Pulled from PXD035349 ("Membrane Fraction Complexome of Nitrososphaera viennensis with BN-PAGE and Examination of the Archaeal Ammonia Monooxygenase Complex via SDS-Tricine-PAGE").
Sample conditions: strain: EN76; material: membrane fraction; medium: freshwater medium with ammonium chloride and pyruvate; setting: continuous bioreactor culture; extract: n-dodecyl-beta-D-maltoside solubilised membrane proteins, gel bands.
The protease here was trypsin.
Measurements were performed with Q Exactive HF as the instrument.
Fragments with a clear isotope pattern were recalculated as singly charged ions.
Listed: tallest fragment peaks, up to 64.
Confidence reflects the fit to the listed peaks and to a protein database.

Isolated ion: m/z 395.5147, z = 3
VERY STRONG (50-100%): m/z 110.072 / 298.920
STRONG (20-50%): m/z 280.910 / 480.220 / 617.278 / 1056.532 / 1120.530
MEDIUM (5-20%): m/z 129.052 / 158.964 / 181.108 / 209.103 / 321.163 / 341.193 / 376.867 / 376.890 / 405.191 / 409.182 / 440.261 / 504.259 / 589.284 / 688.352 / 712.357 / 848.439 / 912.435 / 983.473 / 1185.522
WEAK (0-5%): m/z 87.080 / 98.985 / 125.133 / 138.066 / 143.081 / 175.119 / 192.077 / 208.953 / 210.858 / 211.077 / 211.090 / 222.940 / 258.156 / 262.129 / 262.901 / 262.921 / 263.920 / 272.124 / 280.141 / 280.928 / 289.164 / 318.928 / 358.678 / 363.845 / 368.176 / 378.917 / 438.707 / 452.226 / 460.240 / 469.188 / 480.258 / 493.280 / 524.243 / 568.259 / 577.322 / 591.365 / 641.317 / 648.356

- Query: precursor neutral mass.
  The expression (m/z − 1.00728) × 3 evaluates to 1183.522 Da.

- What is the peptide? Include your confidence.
  HAAEAHVM[Oxidation]M[Oxidation]R
Estimated probability: 0.99

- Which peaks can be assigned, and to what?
  imm H	110.072
b6	617.278
b5	480.220
b2	209.103
a6	589.284
y4-CH4SO	504.259
y9-CH4SO	983.473
a2	181.108
y6-CH4SO	712.357
y3-CH4SO	405.191
y8-CH4SO	912.435
b4	409.182
a5	452.226
b3-H2O	262.129
y5-CH4SO	641.317
b7++	358.678
y3	469.188
y1	175.119
internal AAE	272.124
b3	280.141
y4	568.259
y2-CH4SO	258.156
y9++	524.243

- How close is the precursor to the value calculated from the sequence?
  Theoretical m/z = 395.5148, thus error = -0.3 ppm.

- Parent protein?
  AAA family ATPase, CDC48 subfamily protein (cdc48-6, A0A060HU21), residues 686 to 695.

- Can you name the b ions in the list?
  b2, b3, b4, b5, b6 and b7.

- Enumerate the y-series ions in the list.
  y1, y3, y4 and y9.